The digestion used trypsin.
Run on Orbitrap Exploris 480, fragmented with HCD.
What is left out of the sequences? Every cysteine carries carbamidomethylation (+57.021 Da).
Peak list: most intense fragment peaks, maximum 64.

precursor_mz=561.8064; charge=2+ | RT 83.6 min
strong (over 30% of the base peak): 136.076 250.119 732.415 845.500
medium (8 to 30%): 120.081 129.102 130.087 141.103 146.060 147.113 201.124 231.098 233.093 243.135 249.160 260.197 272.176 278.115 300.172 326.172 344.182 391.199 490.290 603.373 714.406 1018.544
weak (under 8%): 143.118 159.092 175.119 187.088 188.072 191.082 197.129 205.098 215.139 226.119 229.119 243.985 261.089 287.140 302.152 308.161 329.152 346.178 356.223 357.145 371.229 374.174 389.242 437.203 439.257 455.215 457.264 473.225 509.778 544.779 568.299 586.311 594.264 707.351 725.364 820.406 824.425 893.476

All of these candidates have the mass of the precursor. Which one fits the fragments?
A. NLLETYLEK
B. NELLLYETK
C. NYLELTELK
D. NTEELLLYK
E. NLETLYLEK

Answer: C
Matched b and y ions stand at 2 for A, 1 for B, 9 for C, 1 for D and 2 for E.

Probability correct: 0.99
Annotated peaks:
y1-H2O: 129.102
y1-NH3: 130.087
imm Y: 136.076
y1: 147.113
internal-LT-H2O: 197.129
internal-LT: 215.139
internal-TE: 231.098
internal-LE: 243.135
a2: 250.119
y2: 260.197
b2-NH3: 261.089
b2: 278.115
internal-ELT-H2O: 326.172
internal-ELT: 344.182
y3-H2O: 371.229
b3-NH3: 374.174
y3: 389.242
b3: 391.199
internal-LELT: 457.264
internal-ELTE: 473.225
y4: 490.290
y5: 603.373
y6-H2O: 714.406
y6: 732.415
y7: 845.500